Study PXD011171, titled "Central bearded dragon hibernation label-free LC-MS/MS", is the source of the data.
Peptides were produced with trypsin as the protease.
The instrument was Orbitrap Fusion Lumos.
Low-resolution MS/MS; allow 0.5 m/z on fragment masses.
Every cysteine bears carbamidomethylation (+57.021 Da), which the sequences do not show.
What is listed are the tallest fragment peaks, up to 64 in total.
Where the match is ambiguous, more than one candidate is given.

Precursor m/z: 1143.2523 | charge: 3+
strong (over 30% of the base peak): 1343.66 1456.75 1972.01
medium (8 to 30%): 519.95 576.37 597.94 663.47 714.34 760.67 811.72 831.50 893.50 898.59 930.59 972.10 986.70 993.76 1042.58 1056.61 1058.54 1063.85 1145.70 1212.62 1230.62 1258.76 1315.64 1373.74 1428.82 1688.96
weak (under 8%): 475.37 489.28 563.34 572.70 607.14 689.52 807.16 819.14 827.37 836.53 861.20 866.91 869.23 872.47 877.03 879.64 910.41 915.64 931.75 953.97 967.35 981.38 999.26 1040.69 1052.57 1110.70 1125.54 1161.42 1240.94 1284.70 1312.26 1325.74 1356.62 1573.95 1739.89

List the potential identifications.
RSYTTTTSSASSLLPSVDSLDLSQVAAISNDLK 99%

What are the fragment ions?
- 489.28: y4
- 576.37: y5
- 663.47: b13-18(2+)
- 689.52: y6
- 760.67: y7
- 831.50: y8
- 898.59: b8
- 930.59: y9
- 931.75: y9+i
- 986.70: y19(2+)
- 1040.69: y10-18
- 1056.61: b10
- 1058.54: y10
- 1125.54: b11-18
- 1145.70: y11
- 1212.62: b12-18
- 1230.62: b12
- 1258.76: y12
- 1315.64: a13
- 1343.66: b13
- 1373.74: y13
- 1428.82: a14
- 1456.75: b14
- 1573.95: y15
- 1688.96: y16
- 1739.89: b17
- 1972.01: y19

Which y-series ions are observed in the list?
y4, y5, y6, y7, y8, y9, y10, y11, y12, y13, y15, y16 and y19.